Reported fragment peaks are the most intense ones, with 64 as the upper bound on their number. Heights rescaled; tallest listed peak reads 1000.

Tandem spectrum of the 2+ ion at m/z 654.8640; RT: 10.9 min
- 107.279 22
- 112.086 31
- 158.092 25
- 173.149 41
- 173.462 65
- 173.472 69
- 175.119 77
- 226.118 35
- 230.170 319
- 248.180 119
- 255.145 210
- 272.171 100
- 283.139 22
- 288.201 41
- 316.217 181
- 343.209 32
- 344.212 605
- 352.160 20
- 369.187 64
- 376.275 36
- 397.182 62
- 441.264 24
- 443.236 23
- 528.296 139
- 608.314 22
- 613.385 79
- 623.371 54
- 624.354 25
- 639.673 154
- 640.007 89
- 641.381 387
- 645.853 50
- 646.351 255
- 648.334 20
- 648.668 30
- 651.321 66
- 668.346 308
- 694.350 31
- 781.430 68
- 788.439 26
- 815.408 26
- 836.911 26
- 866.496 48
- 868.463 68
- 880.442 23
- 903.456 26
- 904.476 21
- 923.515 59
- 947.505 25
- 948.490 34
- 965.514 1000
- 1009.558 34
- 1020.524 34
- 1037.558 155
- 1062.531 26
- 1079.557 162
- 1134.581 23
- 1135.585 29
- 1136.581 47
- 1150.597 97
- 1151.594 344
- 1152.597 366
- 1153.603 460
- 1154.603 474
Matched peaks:
* 175.119 = y1
* 272.171 = y2
* 443.236 = y4
* 668.346 = y6
* 781.430 = y7
* 868.463 = y8
* 965.514 = y9
* 344.212 = b1
* 441.264 = b2
* 528.296 = b3
* 641.381 = b4
* 866.496 = b6
* 923.515 = b7
* 1037.558 = b8
* 158.092 = y1-NH3
* 255.145 = y2-NH3
* 369.187 = y3-NH3
* 651.321 = y6-NH3
* 947.505 = y9-H2O
* 948.490 = y9-NH3
* 623.371 = b4-H2O
* 624.354 = b4-NH3
* 1020.524 = b8-NH3
* 316.217 = a1
* 613.385 = a4
* 1009.558 = a8
* 645.853 = precursor-H2O++
* 646.351 = precursor-NH3++
* 226.118 = int. PQ
* 283.139 = int. PQG
* 397.182 = int. PQGN
* 112.086 = R-NH3 immonium
* 230.170 = tag ion
First choice: [TMT6plex]-NPSLPQGNPR
Match probability: 0.99
Elemental formula: C53[13C]4H94N17[15N]O17
Calculated monoisotopic mass: 1307.7149 Da
Share of listed intensity explained: 61%
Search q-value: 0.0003
Protein's organism: Chaetomium thermophilum
Stretches of unproven order: P5-Q6

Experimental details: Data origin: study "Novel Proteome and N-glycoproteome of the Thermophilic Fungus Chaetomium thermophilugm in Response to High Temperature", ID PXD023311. This one is from Thermochaetoides thermophila. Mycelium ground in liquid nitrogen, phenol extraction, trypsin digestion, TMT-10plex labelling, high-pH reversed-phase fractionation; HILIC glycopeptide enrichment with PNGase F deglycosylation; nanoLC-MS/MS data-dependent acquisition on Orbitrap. The sample: strain: CGMCC 3.17990; material: mycelium; medium: CCM medium; time: 3 days growth; temperature: 30, 50 and 55 °C mixed in one TMT set; fraction: 13. Protease for the digest: trypsin. Tandem mass spectra were obtained on Q Exactive Plus by means of HCD fragmentation.